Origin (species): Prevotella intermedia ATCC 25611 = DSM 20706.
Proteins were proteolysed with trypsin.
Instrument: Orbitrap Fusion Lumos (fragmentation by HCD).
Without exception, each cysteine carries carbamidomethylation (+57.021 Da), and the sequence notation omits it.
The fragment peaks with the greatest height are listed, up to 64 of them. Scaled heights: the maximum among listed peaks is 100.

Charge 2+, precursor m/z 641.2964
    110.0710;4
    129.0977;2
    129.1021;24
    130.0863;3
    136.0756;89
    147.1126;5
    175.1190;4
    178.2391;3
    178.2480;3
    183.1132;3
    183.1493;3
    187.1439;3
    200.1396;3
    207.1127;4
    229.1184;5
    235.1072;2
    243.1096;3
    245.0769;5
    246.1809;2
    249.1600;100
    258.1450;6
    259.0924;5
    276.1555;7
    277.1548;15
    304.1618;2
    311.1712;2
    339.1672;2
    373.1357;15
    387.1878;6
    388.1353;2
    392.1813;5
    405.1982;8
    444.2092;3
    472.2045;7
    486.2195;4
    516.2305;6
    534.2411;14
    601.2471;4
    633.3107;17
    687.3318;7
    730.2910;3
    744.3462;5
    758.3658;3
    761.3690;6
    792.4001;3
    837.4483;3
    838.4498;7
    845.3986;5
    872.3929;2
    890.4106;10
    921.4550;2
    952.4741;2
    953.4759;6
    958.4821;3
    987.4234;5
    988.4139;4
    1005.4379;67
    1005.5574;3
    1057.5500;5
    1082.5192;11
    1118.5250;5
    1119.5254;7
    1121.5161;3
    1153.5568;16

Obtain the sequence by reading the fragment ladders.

Converting the precursor at m/z 641.2964 (2+) to neutral mass gives 1280.578 Da.

y series, read from the C-terminus, starting from water plus a proton (19.018):
y1 147.1126: +128.0948 = K
y2 276.1555: +129.0429 = E
y3 405.1982: +129.0427 = E
y4 534.2411: +129.0429 = E
y5 633.3107: +99.0696 = V
y6 761.3690: +128.0583 = Q
y7 890.4106: +129.0416 = E
y8 1005.4379: +115.0273 = D
y9 1118.5250: +113.0871 = L/I
Delta (MH+ - last y): 163.06 = Y

b series, reading in from the N-terminus, initial value a proton (1.007):
b2 277.1548: +276.1475 = a gap that fits L/I + Y (order open)
b3 392.1813: +115.0265 = D

The matching peptide is YIDEQVEEEK; 1280.577 Da is its calculated mass. The ladders do not distinguish L from I.

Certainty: firm
Annotation: 129.1021: y1-H2O | 130.0863: y1-NH3 | 136.0756: immonium Y | 147.1126: y1 | 229.1184: int. ID | 245.0769: int. DE | 249.1600: a2 | 258.1450: y2-H2O | 259.0924: int. EE | 276.1555: y2 | 277.1548: b2 | 373.1357: int. DEQ | 387.1878: y3-H2O | 388.1353: int. EEE | 392.1813: b3 | 405.1982: y3 | 472.2045: int. DEQV | 486.2195: int. IDEQ | 516.2305: y4-H2O | 534.2411: y4 | 633.3107: y5 | 744.3462: y6-NH3 | 761.3690: y6 | 872.3929: y7-H2O | 890.4106: y7 | 987.4234: y8-H2O | 1005.4379: y8 | 1118.5250: y9 | 1119.5254: y9 isotope